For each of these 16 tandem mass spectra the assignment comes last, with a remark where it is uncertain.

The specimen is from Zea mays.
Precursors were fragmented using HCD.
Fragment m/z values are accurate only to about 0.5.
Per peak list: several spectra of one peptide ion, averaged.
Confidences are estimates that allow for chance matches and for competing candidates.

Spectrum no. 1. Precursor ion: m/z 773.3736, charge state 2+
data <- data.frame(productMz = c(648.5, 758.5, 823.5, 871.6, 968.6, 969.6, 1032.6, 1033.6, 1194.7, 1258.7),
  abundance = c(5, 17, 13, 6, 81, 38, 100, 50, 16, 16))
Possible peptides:
#1 ADTPEPLC[+57.0215]QVM[+15.9949]LR: 60%
Labelled peaks:
m/z 1032.6: y8
m/z 1258.7: y10 or b11
m/z 1033.6: y8 isotope

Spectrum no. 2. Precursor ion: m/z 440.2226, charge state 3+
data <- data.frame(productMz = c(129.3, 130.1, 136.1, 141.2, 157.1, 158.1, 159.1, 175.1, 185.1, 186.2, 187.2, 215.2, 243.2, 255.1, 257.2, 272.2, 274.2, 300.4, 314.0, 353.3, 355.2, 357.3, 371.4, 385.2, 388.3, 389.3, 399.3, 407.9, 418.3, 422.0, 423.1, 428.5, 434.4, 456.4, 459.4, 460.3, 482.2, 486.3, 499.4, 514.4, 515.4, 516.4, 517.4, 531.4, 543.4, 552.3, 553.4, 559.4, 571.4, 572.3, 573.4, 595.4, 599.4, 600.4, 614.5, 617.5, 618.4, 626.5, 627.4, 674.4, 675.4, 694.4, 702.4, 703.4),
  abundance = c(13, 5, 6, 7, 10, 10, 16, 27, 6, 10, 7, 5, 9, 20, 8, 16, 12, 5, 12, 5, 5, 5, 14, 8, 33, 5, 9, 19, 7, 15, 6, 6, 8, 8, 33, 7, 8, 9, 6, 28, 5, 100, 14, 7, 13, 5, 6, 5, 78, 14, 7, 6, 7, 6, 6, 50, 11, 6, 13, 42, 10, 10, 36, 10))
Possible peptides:
#1 DRLEGMTGANVR: 99%
Monoisotopic mass: 1317.6459 Da
Labelled peaks:
m/z 175.1: y1
m/z 274.2: y2
m/z 388.3: y3
m/z 459.4: y4
m/z 516.4: y5
m/z 617.5: y6
m/z 272.2: b2
m/z 385.2: b3
m/z 514.4: b4
m/z 571.4: b5
m/z 702.4: b6
m/z 257.2: y2-NH3
m/z 499.4: y5-NH3
m/z 599.4: y6-H2O
m/z 553.4: b5-H2O
m/z 422.0: b8-H2O++
m/z 357.3: a3
m/z 486.3: a4
m/z 543.4: a5
m/z 389.3: y3 isotope
m/z 460.3: y4 isotope
m/z 517.4: y5 isotope
m/z 572.3: b5 isotope
m/z 618.4: y6 isotope
m/z 703.4: b6 isotope

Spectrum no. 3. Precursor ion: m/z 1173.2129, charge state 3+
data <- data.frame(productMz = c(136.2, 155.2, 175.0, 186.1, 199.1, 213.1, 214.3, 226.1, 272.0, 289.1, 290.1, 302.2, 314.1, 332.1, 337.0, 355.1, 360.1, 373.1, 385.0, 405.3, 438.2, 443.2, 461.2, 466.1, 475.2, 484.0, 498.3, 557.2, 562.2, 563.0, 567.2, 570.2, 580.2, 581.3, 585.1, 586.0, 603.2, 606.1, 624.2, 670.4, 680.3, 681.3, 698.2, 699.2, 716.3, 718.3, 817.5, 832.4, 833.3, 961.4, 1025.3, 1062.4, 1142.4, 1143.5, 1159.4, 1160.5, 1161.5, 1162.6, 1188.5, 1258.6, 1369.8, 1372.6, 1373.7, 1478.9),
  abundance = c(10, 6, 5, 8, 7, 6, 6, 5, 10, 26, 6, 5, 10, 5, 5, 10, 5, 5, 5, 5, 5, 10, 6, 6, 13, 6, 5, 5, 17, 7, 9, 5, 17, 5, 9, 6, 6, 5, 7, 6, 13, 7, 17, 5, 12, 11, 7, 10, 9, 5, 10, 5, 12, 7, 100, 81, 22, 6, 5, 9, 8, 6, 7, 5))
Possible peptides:
#1 EAATETLPDFTYVSSGAYLENVPTENGVSADNR: 90%
Monoisotopic mass: 3516.6169 Da
Labelled peaks:
m/z 175.0: y1
m/z 289.1: y2
m/z 475.2: y4
m/z 562.2: y5
m/z 718.3: y7
m/z 832.4: y8
m/z 961.4: y9
m/z 1062.4: y10
m/z 1159.4: y11
m/z 580.2: y11++
m/z 1258.6: y12
m/z 1372.6: y13
m/z 272.0: b3
m/z 373.1: b4
m/z 603.2: b6
m/z 716.3: b7
m/z 1478.9: b28++
m/z 1142.4: y11-NH3
m/z 355.1: b4-H2O
m/z 585.1: b6-H2O
m/z 698.2: b7-H2O
m/z 563.0: y5 isotope
m/z 699.2: b7-H2O isotope
m/z 1143.5: y11-NH3 isotope
m/z 1160.5: y11 isotope

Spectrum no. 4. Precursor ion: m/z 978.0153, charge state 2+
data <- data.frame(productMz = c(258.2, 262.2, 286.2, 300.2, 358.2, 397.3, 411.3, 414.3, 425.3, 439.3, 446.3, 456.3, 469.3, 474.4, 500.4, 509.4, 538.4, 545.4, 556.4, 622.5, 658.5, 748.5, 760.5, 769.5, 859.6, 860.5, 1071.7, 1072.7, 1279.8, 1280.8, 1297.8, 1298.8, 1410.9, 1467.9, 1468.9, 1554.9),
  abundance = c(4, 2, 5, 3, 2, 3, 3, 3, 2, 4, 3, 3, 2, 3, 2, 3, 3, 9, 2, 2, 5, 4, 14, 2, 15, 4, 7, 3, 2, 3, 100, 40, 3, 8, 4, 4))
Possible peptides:
#1 ALDTSGLPELVVWEGNVR: 90%
Monoisotopic mass: 1954.0160 Da
Labelled peaks:
m/z 760.5: y6
m/z 859.6: y7
m/z 1071.7: y9
m/z 1297.8: y11
m/z 1410.9: y12
m/z 1467.9: y13
m/z 1554.9: y14
m/z 300.2: b3
m/z 545.4: b6
m/z 658.5: b7
m/z 556.4: y5-H2O
m/z 1279.8: y11-H2O
m/z 1280.8: y11-NH3
m/z 860.5: y7 isotope
m/z 1072.7: y9 isotope
m/z 1298.8: y11 isotope
m/z 1468.9: y13 isotope

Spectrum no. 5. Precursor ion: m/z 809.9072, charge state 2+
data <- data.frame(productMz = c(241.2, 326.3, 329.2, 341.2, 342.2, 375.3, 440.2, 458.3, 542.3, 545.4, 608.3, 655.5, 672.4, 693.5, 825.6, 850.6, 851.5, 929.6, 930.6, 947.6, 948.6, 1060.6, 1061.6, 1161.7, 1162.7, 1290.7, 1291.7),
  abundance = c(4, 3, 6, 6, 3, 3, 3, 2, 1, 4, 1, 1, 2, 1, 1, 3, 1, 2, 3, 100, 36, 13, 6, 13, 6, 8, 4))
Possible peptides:
#1 EAQETLPASFGLAER: 99%
Monoisotopic mass: 1617.7999 Da
Labelled peaks:
m/z 375.3: y3
m/z 545.4: y5
m/z 850.6: y8
m/z 947.6: y9
m/z 1060.6: y10
m/z 1161.7: y11
m/z 1290.7: y12
m/z 329.2: b3
m/z 458.3: b4
m/z 672.4: b6
m/z 929.6: y9-H2O
m/z 930.6: y9-NH3
m/z 440.2: b4-H2O
m/z 542.3: b5-NH3
m/z 655.5: b6-NH3
m/z 851.5: y8 isotope
m/z 948.6: y9 isotope
m/z 1061.6: y10 isotope
m/z 1162.7: y11 isotope
m/z 1291.7: y12 isotope

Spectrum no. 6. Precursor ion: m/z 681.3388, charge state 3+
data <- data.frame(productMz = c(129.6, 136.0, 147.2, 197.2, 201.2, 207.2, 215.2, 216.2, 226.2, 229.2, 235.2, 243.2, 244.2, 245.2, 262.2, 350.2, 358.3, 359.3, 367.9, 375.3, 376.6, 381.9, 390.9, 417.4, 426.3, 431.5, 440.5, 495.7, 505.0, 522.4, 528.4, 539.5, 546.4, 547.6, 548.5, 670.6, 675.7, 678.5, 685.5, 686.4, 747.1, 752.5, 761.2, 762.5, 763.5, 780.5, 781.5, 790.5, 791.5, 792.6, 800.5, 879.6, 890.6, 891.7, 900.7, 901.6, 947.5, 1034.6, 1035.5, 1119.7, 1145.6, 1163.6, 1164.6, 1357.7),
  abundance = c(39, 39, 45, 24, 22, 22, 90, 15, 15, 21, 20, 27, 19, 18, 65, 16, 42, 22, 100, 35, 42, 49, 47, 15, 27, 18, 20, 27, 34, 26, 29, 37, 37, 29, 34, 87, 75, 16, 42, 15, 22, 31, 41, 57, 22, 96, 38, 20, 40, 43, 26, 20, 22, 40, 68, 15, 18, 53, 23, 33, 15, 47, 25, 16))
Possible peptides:
#1 ELFRPHVESFDYFLDK: 99%
Monoisotopic mass: 2040.9945 Da
Labelled peaks:
m/z 147.2: y1
m/z 262.2: y2
m/z 375.3: y3
m/z 522.4: y4
m/z 685.5: y5
m/z 800.5: y6
m/z 947.5: y7
m/z 1034.6: y8
m/z 1163.6: y9
m/z 900.7: y14++
m/z 243.2: b2
m/z 546.4: b4
m/z 780.5: b6
m/z 390.9: b6++
m/z 879.6: b7
m/z 440.5: b7++
m/z 505.0: b8++
m/z 548.5: b9++
m/z 1357.7: b11
m/z 761.2: b12++
m/z 1145.6: y9-H2O
m/z 226.2: b2-NH3
m/z 528.4: b4-H2O
m/z 762.5: b6-H2O
m/z 539.5: b9-H2O++
m/z 215.2: a2
m/z 675.7: precursor-H2O+++
m/z 136.0: immonium Y
m/z 686.4: y5 isotope
m/z 763.5: b6-H2O isotope
m/z 781.5: b6 isotope
m/z 1035.5: y8 isotope
m/z 1164.6: y9 isotope

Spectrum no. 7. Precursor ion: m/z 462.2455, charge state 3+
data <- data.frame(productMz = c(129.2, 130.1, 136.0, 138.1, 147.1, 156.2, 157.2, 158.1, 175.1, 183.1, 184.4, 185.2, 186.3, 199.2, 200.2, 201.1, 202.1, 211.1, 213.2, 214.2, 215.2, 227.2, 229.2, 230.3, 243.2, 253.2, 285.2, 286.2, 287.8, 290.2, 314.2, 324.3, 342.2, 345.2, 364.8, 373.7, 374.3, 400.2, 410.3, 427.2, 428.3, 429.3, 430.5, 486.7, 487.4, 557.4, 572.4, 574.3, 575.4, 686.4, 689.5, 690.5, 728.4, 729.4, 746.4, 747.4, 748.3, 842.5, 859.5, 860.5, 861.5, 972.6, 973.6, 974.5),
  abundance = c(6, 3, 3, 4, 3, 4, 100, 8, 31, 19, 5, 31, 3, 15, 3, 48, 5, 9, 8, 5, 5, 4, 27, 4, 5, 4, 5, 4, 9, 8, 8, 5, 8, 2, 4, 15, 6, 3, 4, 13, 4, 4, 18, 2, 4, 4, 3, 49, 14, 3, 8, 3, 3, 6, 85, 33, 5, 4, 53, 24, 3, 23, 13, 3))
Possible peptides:
#1 AIEVLLGDFHDR: 99%
Monoisotopic mass: 1383.7147 Da
Labelled peaks:
m/z 175.1: y1
m/z 290.2: y2
m/z 427.2: y3
m/z 574.3: y4
m/z 287.8: y4++
m/z 689.5: y5
m/z 345.2: y5++
m/z 746.4: y6
m/z 373.7: y6++
m/z 859.5: y7
m/z 430.5: y7++
m/z 972.6: y8
m/z 185.2: b2
m/z 314.2: b3
m/z 410.3: y3-NH3
m/z 729.4: y6-NH3
m/z 157.2: a2 or y1-H2O
m/z 428.3: y3 isotope
m/z 575.4: y4 isotope
m/z 690.5: y5 isotope
m/z 747.4: y6 isotope
m/z 860.5: y7 isotope
m/z 973.6: y8 isotope

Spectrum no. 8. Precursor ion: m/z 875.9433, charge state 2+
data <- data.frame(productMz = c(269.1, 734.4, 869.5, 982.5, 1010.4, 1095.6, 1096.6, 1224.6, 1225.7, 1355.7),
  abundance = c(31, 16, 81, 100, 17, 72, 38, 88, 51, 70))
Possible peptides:
#1 EEHMELLQGAEVPLR: 90%
Monoisotopic mass: 1749.8720 Da
Labelled peaks:
m/z 869.5: y8
m/z 982.5: y9
m/z 1095.6: y10
m/z 1224.6: y11
m/z 1355.7: y12
m/z 1010.4: b8
m/z 1096.6: y10 isotope
m/z 1225.7: y11 isotope

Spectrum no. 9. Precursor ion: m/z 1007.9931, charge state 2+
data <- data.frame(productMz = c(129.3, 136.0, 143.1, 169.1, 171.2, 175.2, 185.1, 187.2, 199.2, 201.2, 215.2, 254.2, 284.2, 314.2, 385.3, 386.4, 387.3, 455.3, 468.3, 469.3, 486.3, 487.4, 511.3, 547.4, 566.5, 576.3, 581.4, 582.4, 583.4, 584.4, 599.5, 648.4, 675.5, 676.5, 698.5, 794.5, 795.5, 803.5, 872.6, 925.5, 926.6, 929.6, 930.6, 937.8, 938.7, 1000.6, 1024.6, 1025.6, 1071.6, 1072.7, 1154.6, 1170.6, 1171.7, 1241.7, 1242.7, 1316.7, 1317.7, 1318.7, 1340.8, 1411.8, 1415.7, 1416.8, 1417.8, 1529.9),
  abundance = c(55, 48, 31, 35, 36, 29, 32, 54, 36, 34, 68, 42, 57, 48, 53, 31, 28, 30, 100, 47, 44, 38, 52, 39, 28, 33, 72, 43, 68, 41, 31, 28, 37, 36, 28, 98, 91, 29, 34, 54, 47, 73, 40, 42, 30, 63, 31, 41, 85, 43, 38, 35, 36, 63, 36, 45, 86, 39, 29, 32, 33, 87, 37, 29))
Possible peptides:
#1 DVVATIVYEVMPN[+0.9840]PSDHK: 99%
Monoisotopic mass: 2013.9717 Da
Labelled peaks:
m/z 284.2: y2
m/z 583.4: y5
m/z 1025.6: y9
m/z 1154.6: y10
m/z 1317.7: y11
m/z 1416.8: y12
m/z 215.2: b2
m/z 314.2: b3
m/z 385.3: b4
m/z 599.5: b6
m/z 566.5: y5-NH3
m/z 581.4: b6-H2O
m/z 187.2: a2
m/z 486.3: y4 or b5
m/z 698.5: b7 or y6
m/z 1529.9: y13 or b14
m/z 136.0: immonium Y
m/z 1318.7: y11 isotope
m/z 1417.8: y12 isotope

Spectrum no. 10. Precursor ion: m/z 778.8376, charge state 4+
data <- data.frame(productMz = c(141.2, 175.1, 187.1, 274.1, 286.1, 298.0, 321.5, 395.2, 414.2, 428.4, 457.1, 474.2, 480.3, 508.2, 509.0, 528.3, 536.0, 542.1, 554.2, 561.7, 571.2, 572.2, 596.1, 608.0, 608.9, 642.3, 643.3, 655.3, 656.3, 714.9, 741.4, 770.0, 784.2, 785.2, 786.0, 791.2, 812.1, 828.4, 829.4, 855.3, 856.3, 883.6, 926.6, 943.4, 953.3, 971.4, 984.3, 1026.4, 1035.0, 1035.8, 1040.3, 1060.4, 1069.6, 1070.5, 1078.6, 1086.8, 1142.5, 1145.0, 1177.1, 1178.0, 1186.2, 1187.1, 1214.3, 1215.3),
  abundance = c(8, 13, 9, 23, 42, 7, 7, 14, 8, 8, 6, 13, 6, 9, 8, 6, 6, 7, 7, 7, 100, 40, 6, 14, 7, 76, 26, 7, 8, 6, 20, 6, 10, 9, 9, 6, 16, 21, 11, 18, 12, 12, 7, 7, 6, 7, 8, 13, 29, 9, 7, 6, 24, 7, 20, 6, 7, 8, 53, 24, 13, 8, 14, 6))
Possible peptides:
#1 AADHIM[+15.9949]EAEDDVDAEHSSESQ[+0.9840]SVAPAEVR: 99%
Monoisotopic mass: 3111.3211 Da
Labelled peaks:
m/z 175.1: y1
m/z 274.1: y2
m/z 474.2: y4
m/z 571.2: y5
m/z 286.1: y5++
m/z 642.3: y6
m/z 321.5: y6++
m/z 741.4: y7
m/z 828.4: y8
m/z 395.2: b4
m/z 508.2: b5
m/z 655.3: b6
m/z 784.2: b7
m/z 855.3: b8
m/z 428.4: b8++
m/z 984.3: b9
m/z 1214.3: b11
m/z 608.0: b11++
m/z 714.9: b13++
m/z 883.6: b16++
m/z 1035.0: b19++
m/z 1078.6: b20++
m/z 457.1: y4-NH3
m/z 554.2: y5-NH3
m/z 1069.6: b20-H2O++
m/z 480.3: a5
m/z 572.2: y5 isotope
m/z 643.3: y6 isotope
m/z 829.4: y8 isotope
m/z 856.3: b8 isotope
m/z 1215.3: b11 isotope

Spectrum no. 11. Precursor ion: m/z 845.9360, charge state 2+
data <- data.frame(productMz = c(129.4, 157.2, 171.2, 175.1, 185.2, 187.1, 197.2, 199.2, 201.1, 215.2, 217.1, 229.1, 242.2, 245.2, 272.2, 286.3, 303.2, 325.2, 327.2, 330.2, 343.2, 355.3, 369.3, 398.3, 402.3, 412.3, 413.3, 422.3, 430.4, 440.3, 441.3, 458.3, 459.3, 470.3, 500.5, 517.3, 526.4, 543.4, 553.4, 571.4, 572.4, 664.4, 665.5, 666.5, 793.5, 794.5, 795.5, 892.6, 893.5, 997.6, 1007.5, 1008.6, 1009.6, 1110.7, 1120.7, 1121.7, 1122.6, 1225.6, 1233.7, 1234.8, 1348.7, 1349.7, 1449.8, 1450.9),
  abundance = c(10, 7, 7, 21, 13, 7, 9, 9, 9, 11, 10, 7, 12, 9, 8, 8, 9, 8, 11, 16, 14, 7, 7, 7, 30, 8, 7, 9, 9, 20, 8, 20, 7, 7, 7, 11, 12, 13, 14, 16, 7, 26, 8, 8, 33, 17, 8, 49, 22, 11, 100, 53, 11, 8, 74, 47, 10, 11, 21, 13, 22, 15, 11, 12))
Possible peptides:
#1 AGITDLIDVEFDVQR: 99%
Monoisotopic mass: 1689.8574 Da
Labelled peaks:
m/z 175.1: y1
m/z 303.2: y2
m/z 402.3: y3
m/z 517.3: y4
m/z 664.4: y5
m/z 793.5: y6
m/z 892.6: y7
m/z 1007.5: y8
m/z 1120.7: y9
m/z 1233.7: y10
m/z 1348.7: y11
m/z 1449.8: y12
m/z 242.2: b3
m/z 343.2: b4
m/z 458.3: b5
m/z 571.4: b6
m/z 157.2: y1-H2O
m/z 286.3: y2-NH3
m/z 500.5: y4-NH3
m/z 325.2: b4-H2O
m/z 440.3: b5-H2O
m/z 553.4: b6-H2O
m/z 430.4: a5
m/z 543.4: a6
m/z 459.3: b5 isotope
m/z 572.4: b6 isotope
m/z 665.5: y5 isotope
m/z 794.5: y6 isotope
m/z 893.5: y7 isotope
m/z 1008.6: y8 isotope
m/z 1121.7: y9 isotope
m/z 1234.8: y10 isotope
m/z 1349.7: y11 isotope
m/z 1450.9: y12 isotope

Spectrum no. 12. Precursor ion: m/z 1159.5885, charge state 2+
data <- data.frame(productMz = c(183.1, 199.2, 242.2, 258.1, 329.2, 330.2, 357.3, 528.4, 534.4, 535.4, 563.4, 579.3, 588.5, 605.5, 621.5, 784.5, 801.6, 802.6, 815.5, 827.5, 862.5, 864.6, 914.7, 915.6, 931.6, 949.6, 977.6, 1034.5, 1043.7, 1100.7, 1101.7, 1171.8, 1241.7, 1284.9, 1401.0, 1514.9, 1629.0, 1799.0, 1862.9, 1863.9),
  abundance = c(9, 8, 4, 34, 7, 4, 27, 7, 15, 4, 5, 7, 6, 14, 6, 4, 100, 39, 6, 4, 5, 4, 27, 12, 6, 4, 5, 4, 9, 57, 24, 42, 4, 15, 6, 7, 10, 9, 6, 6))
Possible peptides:
#1 DAAVVSM[+15.9949]NDDLAGEIPVAFIVR: 99%
Monoisotopic mass: 2317.1624 Da
Labelled peaks:
m/z 534.4: y4
m/z 605.5: y5
m/z 801.6: y7
m/z 914.7: y8
m/z 1043.7: y9
m/z 1100.7: y10
m/z 1171.8: y11
m/z 1284.9: y12
m/z 1514.9: y14
m/z 1629.0: y15
m/z 1862.9: y17
m/z 258.1: b3
m/z 357.3: b4
m/z 1034.5: b10
m/z 588.5: y5-NH3
m/z 784.5: y7-NH3
m/z 329.2: a4
m/z 535.4: y4 isotope
m/z 802.6: y7 isotope
m/z 915.6: y8 isotope
m/z 1101.7: y10 isotope
m/z 1863.9: y17 isotope

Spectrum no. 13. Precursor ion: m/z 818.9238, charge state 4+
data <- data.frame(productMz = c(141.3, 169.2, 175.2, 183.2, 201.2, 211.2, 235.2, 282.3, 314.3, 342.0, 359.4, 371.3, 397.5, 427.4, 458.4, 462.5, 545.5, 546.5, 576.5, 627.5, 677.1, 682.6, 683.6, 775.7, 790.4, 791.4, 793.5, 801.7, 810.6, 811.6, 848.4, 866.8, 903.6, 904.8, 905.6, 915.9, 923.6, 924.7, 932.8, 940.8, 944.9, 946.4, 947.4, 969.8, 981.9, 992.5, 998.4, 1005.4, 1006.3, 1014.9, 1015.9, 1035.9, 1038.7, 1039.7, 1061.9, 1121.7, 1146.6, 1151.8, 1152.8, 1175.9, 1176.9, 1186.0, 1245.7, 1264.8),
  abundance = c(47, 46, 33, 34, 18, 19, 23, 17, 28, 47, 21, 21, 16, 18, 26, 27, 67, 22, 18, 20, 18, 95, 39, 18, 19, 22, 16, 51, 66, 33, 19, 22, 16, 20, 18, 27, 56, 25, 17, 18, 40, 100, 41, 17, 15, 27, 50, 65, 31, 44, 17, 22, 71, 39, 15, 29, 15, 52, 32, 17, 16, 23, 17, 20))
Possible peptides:
#1 APLC[+57.0215]SFNIENVHPTDIAEILDLQHSVAIR: 99%
Monoisotopic mass: 3271.6659 Da
Labelled peaks:
m/z 175.2: y1
m/z 359.4: y3
m/z 458.4: y4
m/z 545.5: y5
m/z 682.6: y6
m/z 342.0: y6++
m/z 810.6: y7
m/z 923.6: y8
m/z 462.5: y8++
m/z 1038.7: y9
m/z 1151.8: y10
m/z 576.5: y10++
m/z 1264.8: y11
m/z 946.4: y17++
m/z 1014.9: y18++
m/z 677.1: y18+++
m/z 1186.0: y21++
m/z 866.8: y23+++
m/z 915.9: y24+++
m/z 944.9: y25+++
m/z 1035.9: y27+++
m/z 169.2: b2
m/z 282.3: b3
m/z 790.4: b7
m/z 903.6: b8
m/z 1146.6: b10
m/z 1245.7: b11
m/z 848.4: b15++
m/z 940.8: b17++
m/z 1005.4: b18++
m/z 1061.9: b19++
m/z 1175.9: b21++
m/z 793.5: y7-NH3
m/z 141.3: a2
m/z 546.5: y5 isotope
m/z 683.6: y6 isotope
m/z 811.6: y7 isotope
m/z 924.7: y8 isotope
m/z 1039.7: y9 isotope
m/z 1152.8: y10 isotope

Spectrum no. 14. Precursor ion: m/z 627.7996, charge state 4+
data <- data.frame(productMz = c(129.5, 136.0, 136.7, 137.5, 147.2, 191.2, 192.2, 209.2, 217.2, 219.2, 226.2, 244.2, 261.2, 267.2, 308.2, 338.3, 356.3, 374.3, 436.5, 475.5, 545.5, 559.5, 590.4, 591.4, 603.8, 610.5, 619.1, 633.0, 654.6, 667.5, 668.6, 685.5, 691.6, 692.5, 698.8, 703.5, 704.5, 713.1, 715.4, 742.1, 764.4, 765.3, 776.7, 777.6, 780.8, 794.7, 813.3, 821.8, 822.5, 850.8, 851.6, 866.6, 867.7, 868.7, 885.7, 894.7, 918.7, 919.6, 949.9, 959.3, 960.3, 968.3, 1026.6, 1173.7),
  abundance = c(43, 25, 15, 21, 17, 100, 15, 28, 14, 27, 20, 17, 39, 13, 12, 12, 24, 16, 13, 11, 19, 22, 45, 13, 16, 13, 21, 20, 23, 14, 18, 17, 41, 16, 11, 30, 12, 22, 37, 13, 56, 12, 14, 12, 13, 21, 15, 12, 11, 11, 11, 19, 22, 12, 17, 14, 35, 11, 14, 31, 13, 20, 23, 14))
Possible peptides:
#1 AFFAHVTHETGHFC[+57.0215]YISEINK: 99%
Monoisotopic mass: 2507.1692 Da
Labelled peaks:
m/z 147.2: y1
m/z 261.2: y2
m/z 374.3: y3
m/z 590.4: y5
m/z 703.5: y6
m/z 866.6: y7
m/z 1026.6: y8
m/z 1173.7: y9
m/z 918.7: y15++
m/z 968.3: y16++
m/z 691.6: y17+++
m/z 715.4: y18+++
m/z 764.4: y19+++
m/z 219.2: b2
m/z 668.6: b12++
m/z 742.1: b13++
m/z 244.2: y2-NH3
m/z 356.3: y3-H2O
m/z 894.7: b15-H2O++
m/z 191.2: a2
m/z 338.3: a3
m/z 591.4: y5 isotope
m/z 704.5: y6 isotope

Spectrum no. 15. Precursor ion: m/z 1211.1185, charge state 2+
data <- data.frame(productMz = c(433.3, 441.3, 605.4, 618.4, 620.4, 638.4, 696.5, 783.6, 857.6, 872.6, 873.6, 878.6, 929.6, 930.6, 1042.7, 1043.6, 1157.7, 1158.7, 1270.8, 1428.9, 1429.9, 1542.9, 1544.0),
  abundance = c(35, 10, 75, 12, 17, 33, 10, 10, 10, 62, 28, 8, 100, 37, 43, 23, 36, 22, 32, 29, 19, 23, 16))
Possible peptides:
#1 DFFLDLQNGTLDLGPGITAGAASK: 90%
Monoisotopic mass: 2420.2224 Da
Labelled peaks:
m/z 433.3: y5
m/z 605.4: y7
m/z 872.6: y10
m/z 929.6: y11
m/z 1042.7: y12
m/z 1157.7: y13
m/z 1270.8: y14
m/z 1428.9: y16
m/z 1542.9: y17
m/z 638.4: b5
m/z 620.4: b5-H2O
m/z 873.6: y10 isotope
m/z 930.6: y11 isotope
m/z 1043.6: y12 isotope
m/z 1158.7: y13 isotope
m/z 1429.9: y16 isotope
m/z 1544.0: y17 isotope

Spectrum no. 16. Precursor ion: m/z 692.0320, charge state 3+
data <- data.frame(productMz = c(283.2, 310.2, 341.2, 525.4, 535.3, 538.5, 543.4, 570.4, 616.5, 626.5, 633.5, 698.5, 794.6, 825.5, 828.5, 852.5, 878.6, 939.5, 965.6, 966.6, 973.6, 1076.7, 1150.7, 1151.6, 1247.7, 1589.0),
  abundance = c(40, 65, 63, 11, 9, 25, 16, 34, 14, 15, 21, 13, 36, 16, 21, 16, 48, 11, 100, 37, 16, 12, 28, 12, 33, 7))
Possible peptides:
#1 ASVTKPNEPGQSLDQVIYK: 90%
Monoisotopic mass: 2073.0742 Da
Labelled peaks:
m/z 310.2: y2
m/z 878.6: y7
m/z 965.6: y8
m/z 1150.7: y10
m/z 1247.7: y11
m/z 794.6: y14++
m/z 698.5: b7
m/z 633.5: y5-NH3
m/z 1076.7: y9-NH3
m/z 538.5: y9-H2O++
m/z 341.2: b4-H2O
m/z 966.6: y8 isotope
m/z 1151.6: y10 isotope